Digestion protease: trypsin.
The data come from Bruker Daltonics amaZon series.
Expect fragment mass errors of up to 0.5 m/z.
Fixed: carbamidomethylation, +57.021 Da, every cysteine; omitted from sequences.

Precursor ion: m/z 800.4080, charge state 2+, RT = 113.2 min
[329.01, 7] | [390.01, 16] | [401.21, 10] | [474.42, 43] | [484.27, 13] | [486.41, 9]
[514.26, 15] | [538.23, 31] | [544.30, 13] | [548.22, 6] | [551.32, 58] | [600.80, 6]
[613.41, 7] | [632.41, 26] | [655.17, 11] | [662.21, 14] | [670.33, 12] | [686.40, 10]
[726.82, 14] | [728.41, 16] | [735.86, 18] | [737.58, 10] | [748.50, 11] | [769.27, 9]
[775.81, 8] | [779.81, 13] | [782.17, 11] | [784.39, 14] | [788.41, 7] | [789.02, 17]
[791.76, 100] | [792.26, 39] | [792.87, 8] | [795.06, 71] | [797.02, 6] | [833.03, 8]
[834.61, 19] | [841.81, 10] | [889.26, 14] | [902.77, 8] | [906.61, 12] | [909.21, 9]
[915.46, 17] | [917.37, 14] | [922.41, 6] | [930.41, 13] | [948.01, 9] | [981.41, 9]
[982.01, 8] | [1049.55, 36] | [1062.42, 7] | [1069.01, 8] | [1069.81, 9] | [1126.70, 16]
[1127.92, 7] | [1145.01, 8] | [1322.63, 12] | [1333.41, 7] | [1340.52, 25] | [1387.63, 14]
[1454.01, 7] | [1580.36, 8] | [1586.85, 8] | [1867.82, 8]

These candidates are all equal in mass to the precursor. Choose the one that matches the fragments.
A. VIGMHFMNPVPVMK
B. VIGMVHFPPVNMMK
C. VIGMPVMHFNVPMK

Which one? A, VIGMHFMNPVPVMK. Ion matches (b and y): 15 for A, 7 for B and 12 for C.

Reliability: 99%
Labelled peaks: 474.42 = y4+; 670.33 = y6+; 784.39 = y7+; 915.46 = y8+; 1062.42 = y9+; 600.80 = y10++; 1387.63 = y12+; 401.21 = b4+; 538.23 = b5+; 930.41 = b8+; 514.26 = b9++; 1322.63 = b12+; 788.41 = a7+; 791.76 = precursor-H2O++; 792.26 = precursor-NH3++